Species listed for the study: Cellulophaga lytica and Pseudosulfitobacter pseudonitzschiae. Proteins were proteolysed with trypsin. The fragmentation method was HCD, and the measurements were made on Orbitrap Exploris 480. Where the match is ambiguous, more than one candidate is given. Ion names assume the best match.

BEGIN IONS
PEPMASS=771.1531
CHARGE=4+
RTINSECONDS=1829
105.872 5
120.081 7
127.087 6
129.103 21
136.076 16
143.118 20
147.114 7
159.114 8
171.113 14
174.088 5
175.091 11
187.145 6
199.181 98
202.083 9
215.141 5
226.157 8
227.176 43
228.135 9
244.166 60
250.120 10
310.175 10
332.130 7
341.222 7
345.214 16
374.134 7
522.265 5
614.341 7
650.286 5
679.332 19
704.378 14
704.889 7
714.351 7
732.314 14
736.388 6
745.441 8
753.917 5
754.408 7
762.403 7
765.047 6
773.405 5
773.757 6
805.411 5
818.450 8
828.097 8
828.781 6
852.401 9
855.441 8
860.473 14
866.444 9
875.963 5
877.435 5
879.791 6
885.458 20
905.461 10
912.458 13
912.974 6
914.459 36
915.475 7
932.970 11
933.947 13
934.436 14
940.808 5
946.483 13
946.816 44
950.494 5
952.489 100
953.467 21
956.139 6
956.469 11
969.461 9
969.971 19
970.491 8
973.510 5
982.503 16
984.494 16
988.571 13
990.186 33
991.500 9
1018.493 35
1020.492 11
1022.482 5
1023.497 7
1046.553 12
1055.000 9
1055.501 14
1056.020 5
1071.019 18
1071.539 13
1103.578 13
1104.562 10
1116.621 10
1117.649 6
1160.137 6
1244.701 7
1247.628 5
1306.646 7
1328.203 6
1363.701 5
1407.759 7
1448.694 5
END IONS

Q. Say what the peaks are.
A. 147.114 y1, 244.166 y2, 345.214 y3, 745.441 y7, 860.473 y8, 988.571 y9, 1116.621 y10, 1244.701 y11, 1407.759 y12, 704.378 y12++, 753.917 y13++, 875.963 y15++, 932.970 y16++, 982.503 y17++, 1046.553 y18++, 1103.578 y19++, 773.757 y20+++, 828.097 y21+++, 866.444 y22+++, 885.458 y23+++, 914.459 y24+++, 952.489 y25+++, 990.186 y26+++, 227.176 b2, 341.222 b3, 946.816 b25+++, 129.103 y1-H2O, 226.157 y2-H2O, 614.341 y11-NH3++, 973.510 y17-H2O++, 199.181 a2, 174.088 NS-CO internal, 187.145 LT-CO internal, 202.083 NS internal, 215.141 LT internal, 228.135 LN internal, 374.134 NSGD internal, 136.076 immonium Y

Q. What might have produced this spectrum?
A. ILNSGDYLNKVNDEVYQQKDSSLLTPK
Conf.: confident
Other possibilities: n/a

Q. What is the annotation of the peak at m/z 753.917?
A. Peak at m/z 753.917, assigned y13++: the last 13 residues (VYQQKDSSLLTPK), charge 2+.

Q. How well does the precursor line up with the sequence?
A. +5.4 ppm, based on a calculated m/z of 771.1489.